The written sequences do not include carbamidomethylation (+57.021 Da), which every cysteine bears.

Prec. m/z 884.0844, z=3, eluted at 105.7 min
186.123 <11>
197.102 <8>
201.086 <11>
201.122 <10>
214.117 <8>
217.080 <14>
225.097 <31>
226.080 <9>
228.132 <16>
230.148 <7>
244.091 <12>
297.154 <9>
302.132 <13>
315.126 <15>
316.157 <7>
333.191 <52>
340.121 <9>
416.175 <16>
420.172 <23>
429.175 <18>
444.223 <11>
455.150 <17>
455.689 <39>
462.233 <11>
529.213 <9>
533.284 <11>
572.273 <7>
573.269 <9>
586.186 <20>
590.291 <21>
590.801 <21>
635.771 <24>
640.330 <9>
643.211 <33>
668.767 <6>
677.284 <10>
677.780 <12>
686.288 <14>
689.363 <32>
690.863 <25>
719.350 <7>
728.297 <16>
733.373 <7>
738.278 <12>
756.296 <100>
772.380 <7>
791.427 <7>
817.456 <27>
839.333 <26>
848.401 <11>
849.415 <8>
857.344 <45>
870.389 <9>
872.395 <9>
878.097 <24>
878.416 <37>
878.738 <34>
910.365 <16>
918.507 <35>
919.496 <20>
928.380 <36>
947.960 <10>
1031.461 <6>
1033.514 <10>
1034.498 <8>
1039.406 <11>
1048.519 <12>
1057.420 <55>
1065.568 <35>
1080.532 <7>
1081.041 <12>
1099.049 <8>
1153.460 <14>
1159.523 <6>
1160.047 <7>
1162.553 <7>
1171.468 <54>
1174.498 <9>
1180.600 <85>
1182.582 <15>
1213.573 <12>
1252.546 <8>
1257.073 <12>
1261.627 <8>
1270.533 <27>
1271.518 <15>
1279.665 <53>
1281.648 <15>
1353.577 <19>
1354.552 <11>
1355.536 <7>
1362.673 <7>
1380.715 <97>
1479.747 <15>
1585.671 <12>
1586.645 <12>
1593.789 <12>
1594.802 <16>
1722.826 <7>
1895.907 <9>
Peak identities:
m/z 186.123: int NV-CO
m/z 197.102: a2
m/z 201.086: int AE
m/z 201.122: int VT
m/z 214.117: int NV
m/z 225.097: b2
m/z 226.080: int EN-H2O
m/z 228.132: int VQ
m/z 230.148: int TK
m/z 244.091: int EN
m/z 302.132: int TAE
m/z 315.126: int AEN
m/z 333.191: y2
m/z 340.121: b3
m/z 416.175: int TAEN
m/z 420.172: b8-H2O++
m/z 429.175: b8++
m/z 444.223: y3-H2O
m/z 455.150: b4
m/z 455.689: b9-H2O++
m/z 462.233: y3
m/z 529.213: b10++
m/z 533.284: y8++
m/z 572.273: y4-H2O
m/z 573.269: y4-NH3
m/z 586.186: b5
m/z 590.291: y4
m/z 590.801: y9++
m/z 635.771: b12++
m/z 640.330: y10++
m/z 643.211: b6
m/z 677.284: b13-H2O++
m/z 677.780: b13-NH3++
m/z 686.288: b13++
m/z 689.363: y5
m/z 690.863: y11++
m/z 728.297: a7
m/z 738.278: b7-H2O
m/z 756.296: b7
m/z 817.456: y6
m/z 839.333: b8-H2O
m/z 857.344: b8
m/z 878.416: p-NH3+++
m/z 910.365: b9-H2O
m/z 918.507: y7
m/z 928.380: b9
m/z 1039.406: b10-H2O
m/z 1057.420: b10
m/z 1065.568: y8
m/z 1153.460: b11-H2O
m/z 1159.523: b21++
m/z 1171.468: b11
m/z 1180.600: y9
m/z 1213.573: y21++
m/z 1257.073: y22++
m/z 1270.533: b12
m/z 1279.665: y10
m/z 1353.577: b13-H2O
m/z 1354.552: b13-NH3
m/z 1380.715: y11
m/z 1585.671: b15
Peptide: HSDDMGITAENVTVDFTKVQEWK - 99%
PTMs: none; Calculated monoisotopic mass: 2649.2381 Da; Precursor error: -2.5 ppm; Explained intensity: 78%; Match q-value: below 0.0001; Organism: Bacillus atrophaeus; Measured neutral mass: 2649.231 Da; Residues the ladder does not order: W22-K23

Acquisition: Taxonomy: Bacillus atrophaeus ATCC 9372. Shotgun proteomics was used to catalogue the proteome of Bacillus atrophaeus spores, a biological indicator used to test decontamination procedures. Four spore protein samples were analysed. The sample was digested using trypsin. Instrument | Q Exactive HF.